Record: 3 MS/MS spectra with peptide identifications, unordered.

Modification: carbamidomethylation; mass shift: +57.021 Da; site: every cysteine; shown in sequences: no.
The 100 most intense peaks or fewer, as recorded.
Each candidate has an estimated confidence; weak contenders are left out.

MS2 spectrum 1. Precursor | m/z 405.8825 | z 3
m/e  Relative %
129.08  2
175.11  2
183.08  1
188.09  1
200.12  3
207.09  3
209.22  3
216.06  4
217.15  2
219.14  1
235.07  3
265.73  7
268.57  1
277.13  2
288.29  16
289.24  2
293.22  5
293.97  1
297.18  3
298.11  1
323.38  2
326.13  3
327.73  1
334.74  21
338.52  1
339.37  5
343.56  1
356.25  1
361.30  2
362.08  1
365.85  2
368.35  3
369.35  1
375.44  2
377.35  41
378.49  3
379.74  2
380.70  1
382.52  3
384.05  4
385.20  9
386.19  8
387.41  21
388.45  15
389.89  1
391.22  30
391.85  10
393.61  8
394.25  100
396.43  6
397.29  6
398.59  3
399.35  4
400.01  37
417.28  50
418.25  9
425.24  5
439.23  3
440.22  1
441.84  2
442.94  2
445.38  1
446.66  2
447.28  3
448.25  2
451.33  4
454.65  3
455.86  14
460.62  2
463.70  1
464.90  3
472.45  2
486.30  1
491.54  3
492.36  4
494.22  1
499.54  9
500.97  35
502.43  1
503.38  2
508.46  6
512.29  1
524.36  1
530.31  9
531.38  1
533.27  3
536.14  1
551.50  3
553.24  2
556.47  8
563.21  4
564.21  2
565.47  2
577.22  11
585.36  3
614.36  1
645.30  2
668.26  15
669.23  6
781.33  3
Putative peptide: EANQKDIEIR
Est. probability: 99%
Modified residues: none | Molecular formula: C50H86N16O19 | Precursor neutral mass: 1214.626 Da
Ions assigned: 175.11 y1, 288.29 y2, 417.28 y3, 530.31 y4, 645.30 y5, 387.41 y6^2, 451.33 y7^2, 508.46 y8^2, 499.54 y8-18^2, 297.18 b3-18, 425.24 b4-18, 668.26 b6-18, 334.74 b6-18^2, 391.22 b7-18^2, 455.86 b8-18^2, 418.25 y3+i, 531.38 y4+i, 669.23 b6-18+i

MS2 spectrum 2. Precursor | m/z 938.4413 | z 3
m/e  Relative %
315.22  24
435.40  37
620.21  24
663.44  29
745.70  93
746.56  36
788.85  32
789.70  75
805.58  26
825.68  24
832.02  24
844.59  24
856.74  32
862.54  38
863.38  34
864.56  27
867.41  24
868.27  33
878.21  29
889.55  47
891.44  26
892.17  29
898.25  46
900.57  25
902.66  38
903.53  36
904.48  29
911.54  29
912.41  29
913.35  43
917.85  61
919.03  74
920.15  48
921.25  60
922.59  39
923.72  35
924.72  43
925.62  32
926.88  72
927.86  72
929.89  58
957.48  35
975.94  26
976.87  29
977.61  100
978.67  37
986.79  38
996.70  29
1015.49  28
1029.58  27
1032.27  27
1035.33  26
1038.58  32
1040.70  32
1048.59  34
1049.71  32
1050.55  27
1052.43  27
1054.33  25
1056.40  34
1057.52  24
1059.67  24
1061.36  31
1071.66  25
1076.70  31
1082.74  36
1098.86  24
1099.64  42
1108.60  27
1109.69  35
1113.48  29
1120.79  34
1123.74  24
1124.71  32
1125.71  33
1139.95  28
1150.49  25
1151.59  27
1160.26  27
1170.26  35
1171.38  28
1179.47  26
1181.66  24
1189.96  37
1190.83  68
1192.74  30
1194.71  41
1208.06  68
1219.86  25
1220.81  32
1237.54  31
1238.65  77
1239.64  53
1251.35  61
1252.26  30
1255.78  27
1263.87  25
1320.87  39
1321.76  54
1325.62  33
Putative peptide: QQAVSMAGEMGFSPACIDQAADIFLR
Est. probability: 90%
Modified residues: only the fixed ones | Molecular formula: C120H189N33O39S3 | Precursor neutral mass: 2812.302 Da
Ions assigned: 435.40 y3, 663.44 y5, 805.58 y7, 1048.59 y9, 1321.76 y11, 745.70 y13^2, 788.85 y14^2, 862.54 y15^2, 891.44 y16^2, 1150.49 y21^2, 1237.54 b12, 1040.70 b20^2, 1189.96 b23^2, 1263.87 b24^2, 1015.49 b10-18

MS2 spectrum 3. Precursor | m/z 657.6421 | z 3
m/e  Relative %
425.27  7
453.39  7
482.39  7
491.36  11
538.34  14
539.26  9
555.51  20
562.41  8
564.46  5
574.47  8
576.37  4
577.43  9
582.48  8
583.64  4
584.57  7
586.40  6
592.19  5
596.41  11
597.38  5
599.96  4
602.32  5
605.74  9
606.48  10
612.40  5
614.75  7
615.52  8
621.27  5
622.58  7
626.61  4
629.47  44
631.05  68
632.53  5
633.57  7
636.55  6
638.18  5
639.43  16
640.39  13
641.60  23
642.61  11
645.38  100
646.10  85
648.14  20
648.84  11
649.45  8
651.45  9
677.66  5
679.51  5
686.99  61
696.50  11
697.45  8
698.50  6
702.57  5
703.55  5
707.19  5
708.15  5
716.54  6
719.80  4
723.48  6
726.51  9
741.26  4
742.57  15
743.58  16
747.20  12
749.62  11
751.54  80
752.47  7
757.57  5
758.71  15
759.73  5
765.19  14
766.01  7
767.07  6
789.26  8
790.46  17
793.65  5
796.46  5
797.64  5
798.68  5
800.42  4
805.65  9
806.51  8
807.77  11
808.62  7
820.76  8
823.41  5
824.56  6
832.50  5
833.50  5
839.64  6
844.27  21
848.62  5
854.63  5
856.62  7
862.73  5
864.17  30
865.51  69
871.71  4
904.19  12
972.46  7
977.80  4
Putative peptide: QLDLEDFEHTFSAYQK
Est. probability: 99%
Modified residues: none | Molecular formula: C89H127N21O30 | Precursor neutral mass: 1969.904 Da
Ions assigned: 596.41 y5, 743.58 y6, 629.47 y10^2, 686.99 y11^2, 751.54 y12^2, 865.51 y14^2, 726.51 y6-17, 904.19 b15-18^2, 491.36 y8^2 or y4-18, 597.38 y5+i

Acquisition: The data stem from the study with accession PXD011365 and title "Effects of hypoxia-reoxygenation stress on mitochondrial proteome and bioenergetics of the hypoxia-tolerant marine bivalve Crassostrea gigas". Organism: Magallana gigas. The sample: material: gill mitochondria; extract: phosphoprotein-enriched mitochondrial proteins. Proteolysis was carried out with trypsin. Fragment masses are of low resolution, good to about 0.5 m/z.